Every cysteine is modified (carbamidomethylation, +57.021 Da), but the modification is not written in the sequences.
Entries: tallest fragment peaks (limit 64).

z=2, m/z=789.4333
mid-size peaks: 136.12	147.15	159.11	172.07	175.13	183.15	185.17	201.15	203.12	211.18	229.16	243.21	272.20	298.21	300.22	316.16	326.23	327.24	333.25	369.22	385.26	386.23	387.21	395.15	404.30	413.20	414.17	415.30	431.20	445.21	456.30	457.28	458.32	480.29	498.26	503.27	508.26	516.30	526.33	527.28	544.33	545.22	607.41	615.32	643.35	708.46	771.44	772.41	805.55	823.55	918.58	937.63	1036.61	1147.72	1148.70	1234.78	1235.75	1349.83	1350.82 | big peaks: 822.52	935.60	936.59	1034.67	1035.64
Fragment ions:
- 175.13: y1
- 607.41: y5
- 708.46: y6
- 822.52: y7
- 935.60: y8
- 1034.67: y9
- 1147.72: y10
- 1234.78: y11
- 1349.83: y12
- 229.16: b2
- 431.20: b4
- 544.33: b5
- 643.35: b6
- 918.58: y8-NH3
- 211.18: b2-H2O
- 326.23: b3-H2O
- 413.20: b4-H2O
- 526.33: b5-H2O
- 201.15: a2
- 316.16: a3
- 516.30: a5
- 615.32: a6
- 414.17: b4-H2O isotope
- 823.55: y7 isotope
- 936.59: y8 isotope
- 1035.64: y9 isotope
- 1235.75: y11 isotope
- 1350.82: y12 isotope
Leading candidate: EVDSLVLNTTLAFR
Conf.: firm
Other contenders: none in contention
Chemical formula: C70H116N18O23; Monoisotopic mass: 1576.8461 Da; Explained intensity: 60%; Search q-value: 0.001; Protein match: RNA-editing ligase 1, mitochondrial (REL1, P86927); Position in protein: 410-423; Taxon: Trypanosoma brucei; Neutral mass: 1576.852 Da; Residues the ladder does not order: E1-V2, T10-F13

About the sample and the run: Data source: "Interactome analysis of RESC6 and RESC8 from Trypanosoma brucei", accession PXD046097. The sample was obtained from Trypanosoma brucei. The sample: strain: procyclic form 29-13; material: mitochondrial extract; extract: streptavidin pulldown of biotinylated proteins; genotype: RESC6-TurboID, RESC14 RNAi. Digestion was done with trypsin. MS/MS on Orbitrap Fusion Lumos, fragmentation by HCD. Fragments were measured at unit resolution, so match them within 0.5 m/z.